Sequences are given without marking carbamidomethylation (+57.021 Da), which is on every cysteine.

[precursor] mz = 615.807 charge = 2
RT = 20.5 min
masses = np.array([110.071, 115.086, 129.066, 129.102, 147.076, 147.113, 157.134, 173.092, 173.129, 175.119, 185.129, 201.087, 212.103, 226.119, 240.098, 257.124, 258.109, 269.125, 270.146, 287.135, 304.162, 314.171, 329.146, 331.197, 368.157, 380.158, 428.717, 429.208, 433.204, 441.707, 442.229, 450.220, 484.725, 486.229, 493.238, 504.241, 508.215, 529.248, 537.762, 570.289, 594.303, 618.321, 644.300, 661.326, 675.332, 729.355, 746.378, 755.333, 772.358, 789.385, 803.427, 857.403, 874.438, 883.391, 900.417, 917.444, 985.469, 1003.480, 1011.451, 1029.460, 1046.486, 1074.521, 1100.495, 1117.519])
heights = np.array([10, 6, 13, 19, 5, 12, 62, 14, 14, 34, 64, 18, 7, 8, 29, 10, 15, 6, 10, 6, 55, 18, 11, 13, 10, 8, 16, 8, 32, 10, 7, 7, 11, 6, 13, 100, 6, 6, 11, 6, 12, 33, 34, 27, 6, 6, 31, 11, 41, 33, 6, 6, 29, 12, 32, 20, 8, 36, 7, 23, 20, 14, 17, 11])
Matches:
1. LAEQQR[+0.9840]AEER	98%
Modifications: citrullination on R6 | Elemental formula: C49H83N17O20 | Calculated mass: 1229.6000 Da | Explained intensity: 63% | Bonds covered: 9 of 9 | Protein: Plectin (PLEC, Q15149) | Residues: 1487-1496
What each peak is: a2 = 157.134; internal AE-CO = 173.092; y1 = 175.119; b2 = 185.129; internal AE = 201.087; internal EQ-H2O = 240.098; internal QQ = 257.124; internal EQ = 258.109; y2-NH3 = 287.135; y2 = 304.162; b3 = 314.171; internal AEQ = 329.146; y3 = 433.204; b4 = 442.229; y7-H2O²⁺ = 450.220; y4-H2O = 486.229; y4 = 504.241; b5 = 570.289; y5-NH3 = 644.300; y5 = 661.326; y6-NH3 = 772.358; y6 = 789.385; y7-NH3 = 900.417; y7 = 917.444; y8-NH3 = 1029.460; y8 = 1046.486; y9-NH3 = 1100.495; y9 = 1117.519

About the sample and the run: The material is from Homo sapiens. The sample: clinical group: histologically normal; time: adult; material: spinal cord; extract: basic reversed-phase peptide fractionation; method: basic reversed-phase fractionation, LTQ Orbitrap Elite; fraction: 10. Protease: trypsin. Fragmentation was done with HCD.